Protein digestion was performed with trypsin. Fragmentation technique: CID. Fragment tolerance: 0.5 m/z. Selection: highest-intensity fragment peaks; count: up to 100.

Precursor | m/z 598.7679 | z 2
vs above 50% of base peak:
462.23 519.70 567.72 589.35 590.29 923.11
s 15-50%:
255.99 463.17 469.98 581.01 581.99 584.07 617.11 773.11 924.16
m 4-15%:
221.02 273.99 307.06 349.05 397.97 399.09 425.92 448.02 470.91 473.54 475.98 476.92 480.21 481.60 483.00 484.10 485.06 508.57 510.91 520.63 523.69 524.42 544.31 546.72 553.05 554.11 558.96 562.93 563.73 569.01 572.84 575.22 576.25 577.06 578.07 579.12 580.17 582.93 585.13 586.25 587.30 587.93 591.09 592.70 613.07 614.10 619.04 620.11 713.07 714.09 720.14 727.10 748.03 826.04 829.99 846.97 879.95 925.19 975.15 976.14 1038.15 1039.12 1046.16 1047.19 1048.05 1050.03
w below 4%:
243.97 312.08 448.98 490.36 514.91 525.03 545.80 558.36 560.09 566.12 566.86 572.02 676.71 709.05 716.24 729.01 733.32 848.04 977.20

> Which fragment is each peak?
{"469.98": "y3+", "584.07": "y4+", "713.07": "y5+", "923.11": "y7+", "462.23": "y7++", "1038.15": "y8+", "519.70": "y8++", "273.99": "b3+", "484.10": "b5+", "613.07": "b6+", "727.10": "b7+", "554.11": "y9-H2O++", "255.99": "b3-H2O+", "709.05": "b7-H2O+", "589.35": "p-H2O++", "470.91": "y3+ iso1", "485.06": "b5+ iso1", "614.10": "b6+ iso1", "714.09": "y5+ iso1", "924.16": "y7+ iso1", "1039.12": "y8+ iso1"}

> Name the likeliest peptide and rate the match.
ASDPLENYC[Carbamidomethyl]K
Estimated probability: 0.99